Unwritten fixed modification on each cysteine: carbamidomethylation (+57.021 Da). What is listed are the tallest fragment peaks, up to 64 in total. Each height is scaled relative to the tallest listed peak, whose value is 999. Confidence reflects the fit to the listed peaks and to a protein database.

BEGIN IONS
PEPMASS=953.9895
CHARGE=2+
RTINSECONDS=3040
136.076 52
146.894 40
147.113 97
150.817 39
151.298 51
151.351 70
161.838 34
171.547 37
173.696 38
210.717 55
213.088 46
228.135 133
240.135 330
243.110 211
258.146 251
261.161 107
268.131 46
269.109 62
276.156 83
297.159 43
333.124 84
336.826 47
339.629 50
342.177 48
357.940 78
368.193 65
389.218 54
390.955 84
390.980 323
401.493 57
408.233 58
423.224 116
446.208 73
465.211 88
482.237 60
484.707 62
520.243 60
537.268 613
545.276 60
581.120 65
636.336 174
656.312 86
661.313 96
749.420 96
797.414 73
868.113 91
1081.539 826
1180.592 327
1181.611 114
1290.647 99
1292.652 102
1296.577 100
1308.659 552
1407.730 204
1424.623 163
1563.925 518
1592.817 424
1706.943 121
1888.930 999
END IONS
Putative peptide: EKNQVQVSMNLVNFEK
Reliability: near certain
Modified residues: none
Elemental formula: C82H135N23O27S
Calculated mass: 1905.9618 Da
Precursor error: +1.4 ppm
Bond coverage: 10 of 15
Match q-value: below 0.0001
Protein match: glutamate formimidoyltransferase (ftcD, A0A0B7GVZ6)
Protein positions: 221-236
Order not fixed by the main ion series: E1-K2, N3-Q4, Q6-V7, S8-N10
Identified fragments:
y1 147.113
y2 276.156
y3 423.224
y4 537.268
y5 636.336
y6 749.420
y9 1081.539
y11 1308.659
y12 1407.730
b2 258.146
y4-NH3 520.243
y11-H2O 1290.647
b2-H2O 240.135
b4-H2O 482.237
internal-QV 228.135
internal-NQ 243.110
internal-SMN 333.124
internal-NQV 342.177
internal-QVSM 446.208

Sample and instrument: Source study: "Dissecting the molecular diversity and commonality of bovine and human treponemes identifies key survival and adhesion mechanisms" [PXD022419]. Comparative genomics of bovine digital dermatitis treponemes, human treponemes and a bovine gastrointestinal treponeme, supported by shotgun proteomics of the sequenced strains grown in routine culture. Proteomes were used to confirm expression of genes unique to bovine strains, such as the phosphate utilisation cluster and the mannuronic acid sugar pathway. Conditions of this sample: organism: Treponema phagedenis; material: cell pellet. enzyme=trypsin. The peptides were measured on Q Exactive.